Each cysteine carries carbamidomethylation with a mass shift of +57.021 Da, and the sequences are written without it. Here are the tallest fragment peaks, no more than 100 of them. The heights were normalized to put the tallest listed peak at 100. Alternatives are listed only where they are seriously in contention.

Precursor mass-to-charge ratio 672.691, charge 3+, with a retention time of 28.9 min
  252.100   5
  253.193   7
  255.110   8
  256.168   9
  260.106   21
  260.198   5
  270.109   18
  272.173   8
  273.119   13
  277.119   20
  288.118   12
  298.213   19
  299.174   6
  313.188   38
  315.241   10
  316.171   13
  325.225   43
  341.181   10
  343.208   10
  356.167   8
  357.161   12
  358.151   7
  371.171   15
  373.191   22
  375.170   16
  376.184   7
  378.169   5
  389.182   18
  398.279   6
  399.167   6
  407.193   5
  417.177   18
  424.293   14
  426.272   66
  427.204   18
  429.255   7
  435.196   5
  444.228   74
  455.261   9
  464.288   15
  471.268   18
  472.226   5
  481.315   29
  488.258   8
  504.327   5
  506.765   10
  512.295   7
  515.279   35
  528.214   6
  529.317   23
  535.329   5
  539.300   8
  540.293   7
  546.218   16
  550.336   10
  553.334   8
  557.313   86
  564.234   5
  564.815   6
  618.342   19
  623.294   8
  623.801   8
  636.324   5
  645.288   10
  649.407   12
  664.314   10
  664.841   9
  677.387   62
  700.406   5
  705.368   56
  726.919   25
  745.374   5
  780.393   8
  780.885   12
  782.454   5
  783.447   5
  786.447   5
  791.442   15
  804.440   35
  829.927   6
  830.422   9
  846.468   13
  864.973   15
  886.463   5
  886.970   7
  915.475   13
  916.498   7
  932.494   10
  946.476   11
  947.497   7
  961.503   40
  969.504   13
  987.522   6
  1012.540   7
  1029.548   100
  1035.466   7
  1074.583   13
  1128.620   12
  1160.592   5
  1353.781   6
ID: EGTFEVPKVPQVSFQAPR
Probability correct: 0.99
Modifications: none
Monoisotopic mass: 2015.0476 Da
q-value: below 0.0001
Source protein: Late embryogenesis abundant-like protein (MXAN_6829, Q1CXC7)
Location: 128-145
Order taken from the database: E1-T3, P7-K8, P17-R18
Fragment annotation: 270.109 (b3-H2O) | 272.173 (y2) | 288.118 (b3) | 325.225 (int. VPK) | 343.208 (y3) | 376.184 (int. FEV) | 378.169 (int. TFE) | 407.193 (a4) | 417.177 (b4-H2O) | 424.293 (int. VPKV) | 435.196 (b4) | 444.228 (int. FQAP) | 471.268 (y4) | 506.765 (y9-NH3^2) | 515.279 (y9^2) | 546.218 (b5-H2O) | 550.336 (int. PKVPQ) | 564.234 (b5) | 564.815 (y10^2) | 618.342 (y5) | 645.288 (b6-H2O) | 649.407 (int. PKVPQV) | 677.387 (y12^2) | 705.368 (y6) | 726.919 (y13^2) | 791.442 (y14^2) | 804.440 (y7) | 864.973 (y15^2) | 915.475 (y8-NH3) | 932.494 (y8) | 969.504 (b9-H2O) | 987.522 (b9) | 1012.540 (y9-NH3) | 1029.548 (y9) | 1128.620 (y10) | 1353.781 (y12)

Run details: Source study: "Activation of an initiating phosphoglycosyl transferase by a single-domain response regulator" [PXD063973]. Derived from Myxococcus xanthus DK 1622. Conditions of this sample: strain: DK1622 background; material: cells. Proteins were subjected to digestion with trypsin. The mass spectrometer used was Orbitrap Exploris 480, with HCD as the fragmentation method.